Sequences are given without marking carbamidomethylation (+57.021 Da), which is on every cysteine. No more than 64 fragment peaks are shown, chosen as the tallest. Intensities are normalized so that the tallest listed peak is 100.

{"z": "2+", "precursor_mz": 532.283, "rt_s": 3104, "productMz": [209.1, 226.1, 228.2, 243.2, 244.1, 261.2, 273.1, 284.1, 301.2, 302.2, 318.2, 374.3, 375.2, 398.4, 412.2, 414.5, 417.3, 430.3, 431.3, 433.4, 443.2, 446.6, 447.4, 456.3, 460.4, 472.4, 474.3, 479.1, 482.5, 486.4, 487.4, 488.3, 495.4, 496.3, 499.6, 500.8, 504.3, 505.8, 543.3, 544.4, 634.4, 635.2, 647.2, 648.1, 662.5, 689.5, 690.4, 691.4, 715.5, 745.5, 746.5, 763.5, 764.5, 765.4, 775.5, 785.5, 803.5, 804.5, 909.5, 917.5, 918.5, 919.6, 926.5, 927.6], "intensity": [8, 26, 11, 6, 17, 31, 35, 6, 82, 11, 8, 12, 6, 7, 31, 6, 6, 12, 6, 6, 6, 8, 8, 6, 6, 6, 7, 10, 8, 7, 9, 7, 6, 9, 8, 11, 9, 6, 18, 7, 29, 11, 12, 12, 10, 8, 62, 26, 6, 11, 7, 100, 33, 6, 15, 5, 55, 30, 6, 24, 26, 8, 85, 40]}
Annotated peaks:
m/z 261.2: y2 +NK
m/z 374.3: y3 +I
m/z 634.4: y5 +IF
m/z 763.5: y6 +E
m/z 926.5: y7 +Y
m/z 301.2: b2 +HY
m/z 430.3: b3 +E
m/z 543.3: b4 +I
m/z 690.4: b5 +F
m/z 803.5: b6 +I
m/z 917.5: b7 +N
m/z 243.2: y2-H2O
m/z 244.1: y2-NH3
m/z 745.5: y6-H2O
m/z 909.5: y7-NH3
m/z 284.1: b2-NH3
m/z 412.2: b3-H2O
m/z 785.5: b6-H2O
m/z 273.1: a2
m/z 775.5: a6
m/z 544.4: b4 iso1
m/z 635.2: y5 iso1
m/z 691.4: b5 iso1
m/z 764.5: y6 iso1
m/z 804.5: b6 iso1
m/z 927.6: y7 iso1
Rank 1: HYEIFINK, probability 0.99
Modified residues: none; Share of listed intensity explained: 70%; Bond coverage: 7 of 7; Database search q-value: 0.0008; From protein: Leucine-rich repeat domain-containing protein (mhp254, Q601E8); Location: 232-239; Species: Mesomycoplasma hyopneumoniae

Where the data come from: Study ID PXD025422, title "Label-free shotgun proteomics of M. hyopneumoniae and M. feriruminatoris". The study's record names Mesomycoplasma hyopneumoniae 232 and Mycoplasma feriruminatoris. Sample details: strain: 232; material: cells; medium: Hayflick medium without glucose with 0.5% sodium pyruvate; time: 48 h growth. Enzyme used for proteolysis: trypsin. MS instrument: LTQ Orbitrap Velos | fragmentation: CID. Expect fragment mass errors of up to 0.5 m/z.